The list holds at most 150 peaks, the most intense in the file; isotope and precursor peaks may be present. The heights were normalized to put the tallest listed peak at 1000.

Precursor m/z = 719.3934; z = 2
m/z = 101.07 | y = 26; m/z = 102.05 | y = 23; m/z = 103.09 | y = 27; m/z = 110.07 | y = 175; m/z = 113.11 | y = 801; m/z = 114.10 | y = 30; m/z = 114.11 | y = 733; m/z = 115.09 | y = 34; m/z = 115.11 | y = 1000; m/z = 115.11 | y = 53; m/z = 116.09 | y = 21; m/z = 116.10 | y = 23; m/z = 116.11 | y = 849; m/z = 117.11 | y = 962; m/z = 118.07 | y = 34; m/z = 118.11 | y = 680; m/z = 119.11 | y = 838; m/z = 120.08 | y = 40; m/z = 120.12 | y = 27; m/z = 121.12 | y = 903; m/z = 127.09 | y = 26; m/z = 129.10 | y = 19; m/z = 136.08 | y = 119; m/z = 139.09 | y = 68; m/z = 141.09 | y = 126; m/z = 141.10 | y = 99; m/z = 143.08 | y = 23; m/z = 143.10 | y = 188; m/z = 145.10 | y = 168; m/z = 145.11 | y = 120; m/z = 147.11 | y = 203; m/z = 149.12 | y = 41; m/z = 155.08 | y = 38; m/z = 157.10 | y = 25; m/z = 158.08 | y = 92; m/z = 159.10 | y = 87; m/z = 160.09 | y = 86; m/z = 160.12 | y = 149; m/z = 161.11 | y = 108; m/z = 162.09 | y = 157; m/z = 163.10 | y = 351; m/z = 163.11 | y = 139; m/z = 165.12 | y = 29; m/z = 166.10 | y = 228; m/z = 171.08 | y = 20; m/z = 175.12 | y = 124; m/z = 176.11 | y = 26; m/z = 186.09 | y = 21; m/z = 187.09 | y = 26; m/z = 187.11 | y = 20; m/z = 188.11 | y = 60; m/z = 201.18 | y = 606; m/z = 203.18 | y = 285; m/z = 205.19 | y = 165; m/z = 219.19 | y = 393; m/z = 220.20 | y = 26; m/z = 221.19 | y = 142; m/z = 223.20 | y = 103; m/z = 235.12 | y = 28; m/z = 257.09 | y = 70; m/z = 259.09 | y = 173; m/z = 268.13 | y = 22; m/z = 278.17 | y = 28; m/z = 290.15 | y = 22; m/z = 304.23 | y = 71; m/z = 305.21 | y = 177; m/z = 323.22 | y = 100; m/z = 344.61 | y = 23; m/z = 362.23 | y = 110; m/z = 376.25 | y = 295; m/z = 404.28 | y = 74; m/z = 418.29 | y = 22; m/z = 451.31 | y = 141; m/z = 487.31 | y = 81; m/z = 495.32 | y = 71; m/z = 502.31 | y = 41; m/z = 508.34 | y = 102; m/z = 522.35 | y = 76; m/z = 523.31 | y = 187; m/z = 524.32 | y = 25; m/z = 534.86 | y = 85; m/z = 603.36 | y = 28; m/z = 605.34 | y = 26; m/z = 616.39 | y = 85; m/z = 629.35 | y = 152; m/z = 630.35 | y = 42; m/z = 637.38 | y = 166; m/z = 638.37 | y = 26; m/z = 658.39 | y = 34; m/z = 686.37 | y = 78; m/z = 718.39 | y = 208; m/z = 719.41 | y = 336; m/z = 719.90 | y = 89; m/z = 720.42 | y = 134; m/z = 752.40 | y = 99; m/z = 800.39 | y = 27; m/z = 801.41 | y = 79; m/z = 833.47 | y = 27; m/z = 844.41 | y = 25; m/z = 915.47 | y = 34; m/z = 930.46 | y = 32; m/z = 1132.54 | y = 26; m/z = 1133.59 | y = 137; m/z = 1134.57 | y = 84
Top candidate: [iTRAQ8plex]-AFYN[Deamidated]EGK[iTRAQ8plex] [99%]
Mods: an iTRAQ 8-plex tag on the N-terminus, deamidation on N4 and an iTRAQ 8-plex tag on K7; Elemental formula: C52[13C]14H100N14[15N]2O19; Intensity explained: 53%; Bond coverage: 6 of 6; Measured neutral mass: 1436.772 Da; Order not shown by the fragments: none
Assignments: 115.11 tag reporter, 117.11 tag reporter, 121.12 tag reporter, 116.11 tag reporter, 119.11 tag reporter, 113.11 tag reporter, 114.11 tag reporter, 118.11 tag reporter, 376.25 b1, 523.31 b2, 305.21 tag ion, 637.38 y3, 451.31 y1, 136.08 Y immonium, 508.34 y2, 752.40 y4, 801.41 b4, 686.37 b3, 495.32 a2, 115.11 tag reporter, 658.39 a3, 915.47 y5, 114.10 tag reporter, 120.12 tag reporter, 102.05 E immonium, 116.10 tag reporter

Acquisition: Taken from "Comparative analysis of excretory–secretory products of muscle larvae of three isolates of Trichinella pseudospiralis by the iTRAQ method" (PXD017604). The sample originates from Trichinella pseudospiralis. Excretory-secretory products of muscle larvae from three geographic isolates of Trichinella pseudospiralis (Russia, USA, Australia) were compared by iTRAQ-based quantitative proteomics. Each isolate was labelled with two iTRAQ channels, and all six were pooled, so every run holds all isolates. Experimental condition: material: excretory-secretory products of muscle larvae; time: muscle larva stage; isolates mixed: USA, Australia, Russia (2 channels each). The protease used was trypsin. The instrument used was Q Exactive.